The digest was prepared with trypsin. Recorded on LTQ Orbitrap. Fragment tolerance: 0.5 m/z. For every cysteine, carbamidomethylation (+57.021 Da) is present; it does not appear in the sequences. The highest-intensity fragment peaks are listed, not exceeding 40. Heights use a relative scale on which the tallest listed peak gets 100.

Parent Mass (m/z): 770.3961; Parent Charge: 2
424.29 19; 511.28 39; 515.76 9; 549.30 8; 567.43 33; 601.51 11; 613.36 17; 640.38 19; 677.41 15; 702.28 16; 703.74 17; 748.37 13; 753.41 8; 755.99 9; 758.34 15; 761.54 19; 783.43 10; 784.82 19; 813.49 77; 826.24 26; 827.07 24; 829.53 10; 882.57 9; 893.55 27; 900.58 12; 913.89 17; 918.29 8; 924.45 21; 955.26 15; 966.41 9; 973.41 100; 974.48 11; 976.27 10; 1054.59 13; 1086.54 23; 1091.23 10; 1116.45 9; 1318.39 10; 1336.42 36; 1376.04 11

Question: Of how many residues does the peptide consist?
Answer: The peptide has 14 residues.

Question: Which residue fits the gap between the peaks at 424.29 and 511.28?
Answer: That is a gap of 86.99, so it matches serine (S) (residue mass 87.03).

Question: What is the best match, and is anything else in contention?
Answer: GPWLLFVSESGYGK
Probability correct: 99%
Not ruled out: none close

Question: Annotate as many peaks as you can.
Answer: {"424.29": "y4+", "511.28": "y5+", "549.30": "b5-H2O+", "567.43": "b5+", "640.38": "y6+", "761.54": "precursor-H2O++", "813.49": "b7+", "826.24": "y8+", "882.57": "b8-H2O+", "900.58": "b8+", "973.41": "y9+", "974.48": "y9+ isotope", "1086.54": "y10+", "1116.45": "b10+", "1336.42": "b12+"}